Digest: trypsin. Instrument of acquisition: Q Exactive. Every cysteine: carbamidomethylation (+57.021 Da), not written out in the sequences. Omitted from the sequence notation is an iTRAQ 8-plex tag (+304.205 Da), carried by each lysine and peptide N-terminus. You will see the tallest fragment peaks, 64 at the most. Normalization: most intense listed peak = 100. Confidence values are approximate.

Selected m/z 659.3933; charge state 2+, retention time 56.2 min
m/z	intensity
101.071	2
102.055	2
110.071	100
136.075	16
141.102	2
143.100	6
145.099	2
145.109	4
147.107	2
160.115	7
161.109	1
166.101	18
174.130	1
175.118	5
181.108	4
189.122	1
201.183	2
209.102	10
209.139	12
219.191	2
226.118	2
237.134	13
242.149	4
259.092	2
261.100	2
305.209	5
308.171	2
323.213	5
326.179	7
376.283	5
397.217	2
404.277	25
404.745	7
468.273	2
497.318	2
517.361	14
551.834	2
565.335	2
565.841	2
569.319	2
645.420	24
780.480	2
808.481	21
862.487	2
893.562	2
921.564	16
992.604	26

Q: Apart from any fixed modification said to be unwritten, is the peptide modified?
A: No, none.

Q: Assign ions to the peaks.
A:
101.071 → Q immonium
110.071 → H immonium
136.075 → Y immonium
181.108 → internal AH-CO
189.122 → y2+
209.102 → internal AH
209.139 → internal HV-CO
237.134 → internal HV
242.149 → internal IQ
305.209 → tag ion
308.171 → y3-H2O+
326.179 → y3+
376.283 → a1+
397.217 → y4+
404.277 → b1+
517.361 → b2+
565.335 → b7++
565.841 → b7++ isotope
645.420 → b3+
808.481 → b4+
921.564 → b5+
992.604 → b6+

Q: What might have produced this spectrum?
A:
* VIQYLAHVA (0.99)

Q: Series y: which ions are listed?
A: y2, y3 and y4.

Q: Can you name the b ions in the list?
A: b1, b2, b3, b4, b5, b6 and b7.

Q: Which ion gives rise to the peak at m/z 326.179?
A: m/z 326.179 corresponds to y3+, i.e. the last 3 residues (HVA), charge 1+.